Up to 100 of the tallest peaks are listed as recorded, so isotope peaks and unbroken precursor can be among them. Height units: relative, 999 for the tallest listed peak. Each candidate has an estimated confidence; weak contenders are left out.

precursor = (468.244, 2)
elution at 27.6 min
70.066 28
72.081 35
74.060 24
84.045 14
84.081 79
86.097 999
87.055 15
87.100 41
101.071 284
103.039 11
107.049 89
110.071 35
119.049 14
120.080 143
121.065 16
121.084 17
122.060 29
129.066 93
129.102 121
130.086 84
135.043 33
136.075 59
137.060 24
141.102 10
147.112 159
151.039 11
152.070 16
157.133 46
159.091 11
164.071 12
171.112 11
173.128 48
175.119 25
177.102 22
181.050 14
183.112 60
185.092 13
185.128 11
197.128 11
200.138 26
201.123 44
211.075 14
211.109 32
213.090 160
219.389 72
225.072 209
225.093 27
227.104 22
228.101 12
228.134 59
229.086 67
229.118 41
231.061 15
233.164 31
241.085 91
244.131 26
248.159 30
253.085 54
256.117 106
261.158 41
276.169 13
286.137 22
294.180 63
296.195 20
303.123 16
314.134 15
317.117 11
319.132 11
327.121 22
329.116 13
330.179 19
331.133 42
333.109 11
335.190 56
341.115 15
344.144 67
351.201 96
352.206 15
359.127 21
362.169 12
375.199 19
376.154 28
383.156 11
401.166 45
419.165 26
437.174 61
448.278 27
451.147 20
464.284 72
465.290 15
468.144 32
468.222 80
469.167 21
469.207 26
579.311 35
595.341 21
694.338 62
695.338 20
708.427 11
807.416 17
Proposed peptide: GALDDLGFK
Confidence: 99%
Runners-up: none in contention
Mods: none; Bond coverage: 7 of 8; From protein: Glycogen phosphorylase (GPH1, P06738); Protein's organism: Saccharomyces cerevisiae; Order taken from the database: G1-A2
Annotated peaks:
m/z 147.11: y1
m/z 294.18: y2
m/z 351.20: y3
m/z 464.28: y4
m/z 579.31: y5
m/z 694.34: y6
m/z 807.42: y7
m/z 129.07: b2
m/z 129.10: y1-H2O
m/z 130.09: y1-NH3
m/z 276.17: y2-H2O
m/z 101.07: a2
m/z 157.13: int. AL-CO
m/z 171.11: int. LG
m/z 185.13: int. AL
m/z 201.12: int. LD-CO
m/z 229.12: int. LD
m/z 231.06: int. DD
m/z 286.14: int. DLG
m/z 344.14: int. LDD
m/z 401.17: int. DDLG
m/z 84.08: Imm-K-NH3
m/z 86.10: Imm-L/I
m/z 120.08: Imm-F
m/z 87.10: Imm-L/I+i
m/z 121.08: Imm-F+i
m/z 352.21: y3+i
m/z 465.29: y4+i
m/z 695.34: y6+i

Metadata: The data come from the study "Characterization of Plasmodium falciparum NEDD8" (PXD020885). The origin of the sample is Saccharomyces cerevisiae. The sample: strain: BY4741; material: anti-HA immunoprecipitate of cell lysate; genotype: rub1 deletion expressing HA-tagged P. falciparum NEDD8; treatment: anti-HA immunoprecipitation; medium: YPD; extract: in-gel tryptic digest. Proteins were digested with trypsin. Fragmentation: HCD; instrument: Q Exactive HF.